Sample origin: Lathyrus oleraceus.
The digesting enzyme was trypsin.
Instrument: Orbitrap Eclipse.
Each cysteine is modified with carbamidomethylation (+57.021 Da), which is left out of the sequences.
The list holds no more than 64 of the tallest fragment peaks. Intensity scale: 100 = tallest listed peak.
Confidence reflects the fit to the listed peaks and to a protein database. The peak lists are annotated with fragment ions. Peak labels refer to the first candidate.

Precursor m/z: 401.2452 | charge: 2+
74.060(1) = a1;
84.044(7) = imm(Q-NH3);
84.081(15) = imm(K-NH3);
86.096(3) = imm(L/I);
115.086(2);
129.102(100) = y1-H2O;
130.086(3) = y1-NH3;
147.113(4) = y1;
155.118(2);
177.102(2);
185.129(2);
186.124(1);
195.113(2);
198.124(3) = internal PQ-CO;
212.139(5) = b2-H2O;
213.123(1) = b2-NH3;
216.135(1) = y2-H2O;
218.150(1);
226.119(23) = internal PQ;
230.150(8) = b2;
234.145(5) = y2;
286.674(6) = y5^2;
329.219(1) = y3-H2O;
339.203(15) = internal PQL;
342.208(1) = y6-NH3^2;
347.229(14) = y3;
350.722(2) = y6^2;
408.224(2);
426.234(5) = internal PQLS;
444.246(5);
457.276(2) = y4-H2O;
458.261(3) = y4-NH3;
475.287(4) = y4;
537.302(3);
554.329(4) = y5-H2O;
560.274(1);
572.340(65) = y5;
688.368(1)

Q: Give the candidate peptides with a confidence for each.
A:
1. TKPQLSK | confident, 99%

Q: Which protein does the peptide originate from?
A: Uncharacterized protein (KIW84_071393, A0A9D4VKF0, Pisum sativum), residues 278 to 284.

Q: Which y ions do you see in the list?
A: y1, y2, y3, y4, y5 and y6.

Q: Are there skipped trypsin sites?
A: None.